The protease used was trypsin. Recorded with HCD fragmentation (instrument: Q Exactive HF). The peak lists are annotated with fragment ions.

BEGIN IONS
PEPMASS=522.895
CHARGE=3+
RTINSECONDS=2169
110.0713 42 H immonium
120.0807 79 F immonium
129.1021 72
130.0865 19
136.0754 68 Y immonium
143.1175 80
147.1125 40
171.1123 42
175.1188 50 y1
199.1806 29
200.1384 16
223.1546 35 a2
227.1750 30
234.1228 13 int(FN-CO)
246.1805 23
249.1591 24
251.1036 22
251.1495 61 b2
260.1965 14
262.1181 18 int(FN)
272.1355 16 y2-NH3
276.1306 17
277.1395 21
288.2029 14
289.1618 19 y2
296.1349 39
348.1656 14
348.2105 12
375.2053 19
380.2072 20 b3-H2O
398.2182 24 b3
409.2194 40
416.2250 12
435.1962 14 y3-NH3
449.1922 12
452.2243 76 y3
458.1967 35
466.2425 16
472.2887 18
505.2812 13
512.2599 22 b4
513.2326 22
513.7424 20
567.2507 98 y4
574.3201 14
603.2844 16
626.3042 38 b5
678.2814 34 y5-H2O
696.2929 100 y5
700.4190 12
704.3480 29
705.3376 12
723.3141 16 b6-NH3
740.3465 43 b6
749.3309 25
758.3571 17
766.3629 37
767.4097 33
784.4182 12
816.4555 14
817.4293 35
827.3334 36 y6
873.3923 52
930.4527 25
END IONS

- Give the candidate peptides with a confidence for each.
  {"HLFNNNMEDYNR": "99%"}

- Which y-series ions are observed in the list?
  y1, y2, y3, y4, y5 and y6.

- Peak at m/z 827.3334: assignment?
  m/z 827.3334, ion y6, the last 6 residues (MEDYNR), charge 1+.